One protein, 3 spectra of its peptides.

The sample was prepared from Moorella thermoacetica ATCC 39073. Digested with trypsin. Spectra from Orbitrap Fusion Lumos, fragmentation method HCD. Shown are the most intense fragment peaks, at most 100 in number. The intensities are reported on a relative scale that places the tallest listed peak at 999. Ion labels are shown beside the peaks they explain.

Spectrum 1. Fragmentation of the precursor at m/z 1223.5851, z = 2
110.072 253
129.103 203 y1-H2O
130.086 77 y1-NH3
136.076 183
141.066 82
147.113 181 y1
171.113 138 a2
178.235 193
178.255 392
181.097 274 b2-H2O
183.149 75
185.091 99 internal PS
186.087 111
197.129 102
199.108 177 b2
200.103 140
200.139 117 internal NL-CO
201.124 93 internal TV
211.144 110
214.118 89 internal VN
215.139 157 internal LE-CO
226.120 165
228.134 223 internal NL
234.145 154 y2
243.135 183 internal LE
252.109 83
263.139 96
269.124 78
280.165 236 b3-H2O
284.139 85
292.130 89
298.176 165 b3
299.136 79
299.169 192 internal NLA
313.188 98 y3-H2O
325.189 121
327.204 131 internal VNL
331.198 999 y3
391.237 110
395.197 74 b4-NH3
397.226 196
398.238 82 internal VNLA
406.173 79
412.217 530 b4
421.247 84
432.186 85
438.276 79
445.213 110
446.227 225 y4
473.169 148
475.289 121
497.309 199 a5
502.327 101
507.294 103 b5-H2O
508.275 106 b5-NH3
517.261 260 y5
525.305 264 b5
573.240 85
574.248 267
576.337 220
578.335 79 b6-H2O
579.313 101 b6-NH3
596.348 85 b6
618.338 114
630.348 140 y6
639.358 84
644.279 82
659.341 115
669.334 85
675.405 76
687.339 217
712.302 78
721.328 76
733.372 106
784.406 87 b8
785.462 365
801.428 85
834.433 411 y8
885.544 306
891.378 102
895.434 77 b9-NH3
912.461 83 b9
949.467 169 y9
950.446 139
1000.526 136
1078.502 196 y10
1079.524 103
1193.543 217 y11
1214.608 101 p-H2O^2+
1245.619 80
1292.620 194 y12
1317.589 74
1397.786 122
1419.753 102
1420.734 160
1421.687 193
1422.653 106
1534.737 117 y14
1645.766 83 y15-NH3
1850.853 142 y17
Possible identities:
- PTVNLAGMQLEVDEDGFIADPSK	0.90

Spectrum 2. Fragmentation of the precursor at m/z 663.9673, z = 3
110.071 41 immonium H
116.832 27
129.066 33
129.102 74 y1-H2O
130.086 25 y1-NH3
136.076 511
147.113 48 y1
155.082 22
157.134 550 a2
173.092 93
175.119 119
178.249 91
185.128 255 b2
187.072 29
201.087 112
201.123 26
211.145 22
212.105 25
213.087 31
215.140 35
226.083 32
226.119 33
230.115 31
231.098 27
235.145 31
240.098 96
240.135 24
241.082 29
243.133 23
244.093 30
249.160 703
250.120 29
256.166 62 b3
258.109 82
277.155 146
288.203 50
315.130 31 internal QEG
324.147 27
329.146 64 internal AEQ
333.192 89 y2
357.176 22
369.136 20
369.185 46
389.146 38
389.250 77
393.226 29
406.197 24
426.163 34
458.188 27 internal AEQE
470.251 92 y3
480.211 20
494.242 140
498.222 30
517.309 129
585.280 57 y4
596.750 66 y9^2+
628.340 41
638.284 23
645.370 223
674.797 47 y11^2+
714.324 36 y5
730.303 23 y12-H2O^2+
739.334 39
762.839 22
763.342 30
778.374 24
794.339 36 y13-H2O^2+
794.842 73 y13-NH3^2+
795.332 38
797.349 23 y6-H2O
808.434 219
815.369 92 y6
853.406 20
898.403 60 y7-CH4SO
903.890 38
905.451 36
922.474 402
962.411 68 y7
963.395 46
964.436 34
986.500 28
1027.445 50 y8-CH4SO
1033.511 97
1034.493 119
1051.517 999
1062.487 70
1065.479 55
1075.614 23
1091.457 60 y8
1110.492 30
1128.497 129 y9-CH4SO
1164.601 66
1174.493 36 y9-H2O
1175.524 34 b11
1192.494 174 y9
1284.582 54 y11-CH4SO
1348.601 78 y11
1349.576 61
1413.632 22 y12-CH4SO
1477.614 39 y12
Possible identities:
- ALAEQEGVTEM[Oxidation]TEDHWK	0.99
Likely also present: YIENYQQTLR, 2+, precursor 664.34. Ions: y1 = 175.119, b2 = 277.155, y2 = 288.203, y3 = 389.250, b3 = 406.197, y4 = 517.309, y5 = 645.370, y6 = 808.434, y7 = 922.474, y8 = 1051.517, y9 = 1164.601

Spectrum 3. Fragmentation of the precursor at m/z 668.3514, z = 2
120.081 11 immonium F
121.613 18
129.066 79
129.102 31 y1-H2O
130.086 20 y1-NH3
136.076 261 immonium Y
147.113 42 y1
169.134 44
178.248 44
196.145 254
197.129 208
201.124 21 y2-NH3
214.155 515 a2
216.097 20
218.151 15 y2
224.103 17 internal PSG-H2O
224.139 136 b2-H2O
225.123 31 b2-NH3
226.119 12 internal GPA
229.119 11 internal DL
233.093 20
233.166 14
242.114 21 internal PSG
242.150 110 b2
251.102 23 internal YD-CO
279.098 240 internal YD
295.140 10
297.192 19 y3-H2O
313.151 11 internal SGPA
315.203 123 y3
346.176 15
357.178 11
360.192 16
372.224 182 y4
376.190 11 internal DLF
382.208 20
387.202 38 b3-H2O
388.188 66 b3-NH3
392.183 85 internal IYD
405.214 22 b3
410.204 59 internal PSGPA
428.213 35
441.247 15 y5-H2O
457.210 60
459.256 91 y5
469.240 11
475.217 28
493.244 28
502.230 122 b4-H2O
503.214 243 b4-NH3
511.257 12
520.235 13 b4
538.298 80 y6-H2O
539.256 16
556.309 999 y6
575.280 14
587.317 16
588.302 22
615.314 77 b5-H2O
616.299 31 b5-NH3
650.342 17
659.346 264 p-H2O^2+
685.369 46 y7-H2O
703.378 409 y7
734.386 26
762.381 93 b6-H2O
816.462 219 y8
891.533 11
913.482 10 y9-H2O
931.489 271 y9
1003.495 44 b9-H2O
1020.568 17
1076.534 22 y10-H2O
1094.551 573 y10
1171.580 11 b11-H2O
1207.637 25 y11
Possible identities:
- QIYDLFPSGPAK	0.99

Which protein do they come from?
DsrC-like protein (Moth_1632, Q2RI05).

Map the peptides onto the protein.
PTVNLAGMQLEVDEDGFIADPSK (2-24), ALAEQEGVTEMTEDHWK (32-48), QIYDLFPSGPAK (79-90).

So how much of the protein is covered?
52/105 residues (50%).